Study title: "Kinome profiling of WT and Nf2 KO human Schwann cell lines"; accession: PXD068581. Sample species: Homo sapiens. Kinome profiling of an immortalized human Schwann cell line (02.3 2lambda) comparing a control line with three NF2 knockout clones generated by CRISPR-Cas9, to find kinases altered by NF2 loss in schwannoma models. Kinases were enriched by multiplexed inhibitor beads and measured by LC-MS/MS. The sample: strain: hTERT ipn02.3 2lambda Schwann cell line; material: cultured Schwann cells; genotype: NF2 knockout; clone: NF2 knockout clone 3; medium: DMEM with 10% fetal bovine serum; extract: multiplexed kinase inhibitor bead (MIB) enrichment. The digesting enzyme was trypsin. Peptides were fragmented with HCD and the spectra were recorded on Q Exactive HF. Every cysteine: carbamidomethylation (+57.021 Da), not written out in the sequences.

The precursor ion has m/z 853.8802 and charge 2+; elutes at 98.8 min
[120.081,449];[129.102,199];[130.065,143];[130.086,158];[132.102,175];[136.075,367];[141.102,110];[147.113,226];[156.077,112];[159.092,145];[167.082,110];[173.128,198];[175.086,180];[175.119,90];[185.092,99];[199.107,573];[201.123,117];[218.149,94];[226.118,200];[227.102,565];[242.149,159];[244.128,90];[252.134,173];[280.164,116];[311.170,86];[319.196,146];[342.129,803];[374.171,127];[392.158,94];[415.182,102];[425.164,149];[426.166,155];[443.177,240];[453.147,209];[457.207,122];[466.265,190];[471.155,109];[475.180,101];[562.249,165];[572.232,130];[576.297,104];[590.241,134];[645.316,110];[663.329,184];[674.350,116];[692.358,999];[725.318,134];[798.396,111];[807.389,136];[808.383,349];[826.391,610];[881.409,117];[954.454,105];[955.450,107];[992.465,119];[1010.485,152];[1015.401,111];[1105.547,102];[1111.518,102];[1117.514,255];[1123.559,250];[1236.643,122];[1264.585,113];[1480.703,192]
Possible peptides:
1. PEDTFYFDPEFTAK [0.99]
Matched intensity: 56% | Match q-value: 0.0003 | From protein: Ribosomal protein S6 kinase alpha-3 (RPS6KA3, P51812) | Protein's organism: Homo sapiens | Precursor neutral mass: 1705.746 Da | Order taken from the database: P1-E2, P9-E10
Peak identities:
mz,ion
120.08,Imm-F
129.10,y1-H2O
130.09,y1-NH3
136.08,Imm-Y
147.11,y1
199.11,a2
201.12,y2-NH3
218.15,y2
227.10,b2
319.20,y3
342.13,b3
374.17,internal PEF
415.18,a4
425.16,b4-H2O
426.17,internal YFD
443.18,b4
466.27,y4
562.25,a5
572.23,b5-H2O
590.24,b5
674.35,y6-H2O
692.36,y6
807.39,y7
954.45,y8
955.45,y8 isotope
1015.40,b8
1117.51,y9
1264.59,y10